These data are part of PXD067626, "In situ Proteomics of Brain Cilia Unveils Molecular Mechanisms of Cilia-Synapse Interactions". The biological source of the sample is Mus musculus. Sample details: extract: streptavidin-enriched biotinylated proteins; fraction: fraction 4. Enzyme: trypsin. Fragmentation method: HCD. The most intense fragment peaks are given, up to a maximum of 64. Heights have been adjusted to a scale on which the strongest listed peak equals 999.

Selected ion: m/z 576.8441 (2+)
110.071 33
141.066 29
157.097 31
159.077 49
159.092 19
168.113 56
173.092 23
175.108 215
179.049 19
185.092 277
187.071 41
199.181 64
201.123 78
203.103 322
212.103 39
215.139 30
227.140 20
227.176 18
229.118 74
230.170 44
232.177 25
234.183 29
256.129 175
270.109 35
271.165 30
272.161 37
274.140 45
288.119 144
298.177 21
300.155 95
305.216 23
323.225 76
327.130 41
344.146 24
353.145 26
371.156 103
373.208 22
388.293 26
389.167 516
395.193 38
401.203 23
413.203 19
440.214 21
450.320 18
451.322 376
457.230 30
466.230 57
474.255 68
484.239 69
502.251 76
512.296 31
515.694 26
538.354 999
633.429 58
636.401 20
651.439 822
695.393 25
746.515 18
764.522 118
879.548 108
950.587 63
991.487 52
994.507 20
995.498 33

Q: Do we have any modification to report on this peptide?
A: Yes. Mods: a TMTpro tag on K8.

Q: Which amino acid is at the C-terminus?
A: Lysine, symbol K.

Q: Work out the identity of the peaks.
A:
451.322,y1
538.354,y2
651.439,y3
764.522,y4
879.548,y5
950.587,y6
203.103,b2
274.140,b3
389.167,b4
502.251,b5
633.429,y3-H2O
746.515,y4-H2O
185.092,b2-H2O
256.129,b3-H2O
371.156,b4-H2O
484.239,b5-H2O
175.108,a2
474.255,a5
159.077,int. AD-CO
173.092,int. TA
187.071,int. AD
199.181,int. IL-CO
201.123,int. LS
227.176,int. IL
229.118,int. DI
270.109,int. TAD-H2O
288.119,int. TAD
300.155,int. ADI
401.203,int. TADI
305.216,intact tag

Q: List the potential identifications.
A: TTADILSK[TMTpro]
Est. probability: 0.99
Not ruled out: none

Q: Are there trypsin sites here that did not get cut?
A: Count: 0.